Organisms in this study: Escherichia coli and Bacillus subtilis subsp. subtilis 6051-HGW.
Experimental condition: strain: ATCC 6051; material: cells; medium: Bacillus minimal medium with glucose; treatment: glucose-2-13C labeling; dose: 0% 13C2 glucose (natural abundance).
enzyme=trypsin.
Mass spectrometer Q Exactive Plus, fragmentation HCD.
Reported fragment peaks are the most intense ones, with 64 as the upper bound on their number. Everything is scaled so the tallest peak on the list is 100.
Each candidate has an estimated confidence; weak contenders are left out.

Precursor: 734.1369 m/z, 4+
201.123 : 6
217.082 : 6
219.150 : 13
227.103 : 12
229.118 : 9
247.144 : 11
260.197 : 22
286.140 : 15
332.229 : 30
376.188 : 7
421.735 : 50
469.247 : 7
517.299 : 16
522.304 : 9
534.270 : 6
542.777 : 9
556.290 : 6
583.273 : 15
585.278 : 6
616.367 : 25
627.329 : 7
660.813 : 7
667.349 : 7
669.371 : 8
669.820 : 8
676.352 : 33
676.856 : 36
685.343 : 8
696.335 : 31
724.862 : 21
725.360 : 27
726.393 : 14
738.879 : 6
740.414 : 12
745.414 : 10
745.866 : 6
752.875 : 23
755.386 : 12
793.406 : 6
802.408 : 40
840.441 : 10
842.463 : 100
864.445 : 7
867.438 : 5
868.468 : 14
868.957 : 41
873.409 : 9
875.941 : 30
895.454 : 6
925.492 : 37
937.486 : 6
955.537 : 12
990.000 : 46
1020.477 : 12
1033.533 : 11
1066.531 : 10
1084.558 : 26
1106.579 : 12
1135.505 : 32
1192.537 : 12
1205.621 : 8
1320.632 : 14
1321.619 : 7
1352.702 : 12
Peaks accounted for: y2 260.197, y5 517.299, y6 616.367, y7 745.414, y8 842.463, y8++ 421.735, y9 955.537, y10 1106.579, y11 1205.621, y12 1352.702, y12++ 676.856, y13++ 726.393, y15++ 840.441, y16++ 868.957, y17++ 925.492, y19++ 1033.533, b5 522.304, b6 669.371, b7 740.414, b8 868.468, b10 1084.558, b10++ 542.777, b13++ 685.343, b18++ 990.000, b9-H2O 937.486, b9-H2O++ 469.247, b10-H2O 1066.531, b10-NH3++ 534.270, internal-DI-CO 201.123, internal-SE 217.082, internal-VF-CO 219.150, internal-PE 227.103, internal-DI 229.118, internal-VF 247.144, internal-LGD 286.140, internal-PEVGAE 583.273
Peptide matches: {"IGITHFAQSELGDIVFVELPEVGAEIK + a sodium ion in place of a proton (+21.982 Da) (site open)": "90%"}
From protein: Glycine cleavage system H protein (gcvH, O32174)
Location: 25-51
Taxon: Bacillus subtilis
Neutral mass: 2932.518 Da